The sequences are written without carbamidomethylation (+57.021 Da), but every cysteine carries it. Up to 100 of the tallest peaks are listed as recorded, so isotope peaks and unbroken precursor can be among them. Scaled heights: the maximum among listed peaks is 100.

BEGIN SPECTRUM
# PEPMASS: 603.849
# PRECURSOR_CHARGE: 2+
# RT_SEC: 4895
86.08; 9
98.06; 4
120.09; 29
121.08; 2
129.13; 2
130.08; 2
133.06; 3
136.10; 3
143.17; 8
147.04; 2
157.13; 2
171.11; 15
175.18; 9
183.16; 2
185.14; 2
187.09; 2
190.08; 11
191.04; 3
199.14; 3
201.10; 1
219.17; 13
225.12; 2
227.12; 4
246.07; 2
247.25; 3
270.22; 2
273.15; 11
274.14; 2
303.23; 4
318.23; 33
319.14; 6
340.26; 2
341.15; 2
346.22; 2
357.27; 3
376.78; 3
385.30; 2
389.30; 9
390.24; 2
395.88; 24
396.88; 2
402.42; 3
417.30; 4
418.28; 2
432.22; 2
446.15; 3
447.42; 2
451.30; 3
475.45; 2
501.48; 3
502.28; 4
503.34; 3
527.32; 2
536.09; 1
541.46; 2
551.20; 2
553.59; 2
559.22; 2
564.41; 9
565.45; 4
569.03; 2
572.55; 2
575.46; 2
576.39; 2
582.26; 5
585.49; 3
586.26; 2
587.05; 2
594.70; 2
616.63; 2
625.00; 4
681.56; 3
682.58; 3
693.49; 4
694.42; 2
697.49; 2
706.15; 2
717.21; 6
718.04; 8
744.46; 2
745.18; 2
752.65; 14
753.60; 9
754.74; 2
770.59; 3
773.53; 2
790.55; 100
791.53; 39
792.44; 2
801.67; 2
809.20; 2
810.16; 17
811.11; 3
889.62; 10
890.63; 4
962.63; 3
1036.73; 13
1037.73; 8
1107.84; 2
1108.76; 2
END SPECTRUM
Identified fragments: 175.18 -> y1, 451.30 -> y3, 564.41 -> y4, 693.49 -> y5, 790.55 -> y6, 395.88 -> y6++, 889.62 -> y7, 1036.73 -> y8, 171.11 -> b2, 318.23 -> b3, 417.30 -> b4, 773.53 -> y6-NH3, 143.17 -> a2, 389.30 -> a4, 86.08 -> imm. L/I, 120.09 -> imm. F, 136.10 -> imm. Y, 565.45 -> y4 iso1, 694.42 -> y5 iso1, 791.53 -> y6 iso1, 890.63 -> y7 iso1, 1037.73 -> y8 iso1
Assignment: VAFVPELYLR
Match probability: 0.99
PTMs: none
Elemental formula: C59H91N13O14
Monoisotopic mass: 1205.6808 Da
Intensity explained: 58%
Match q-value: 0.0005
Organism: Toxoplasma gondii
Measured neutral mass: 1205.683 Da
Residues the ladder does not order: V1-A2, Y8-L9

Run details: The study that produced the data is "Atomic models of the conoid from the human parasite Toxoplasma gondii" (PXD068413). Species: Toxoplasma gondii. Proteolytic enzyme: trypsin. The mass spectrometer used for acquisition was Orbitrap Eclipse. Fragment masses are of low resolution, good to about 0.5 m/z.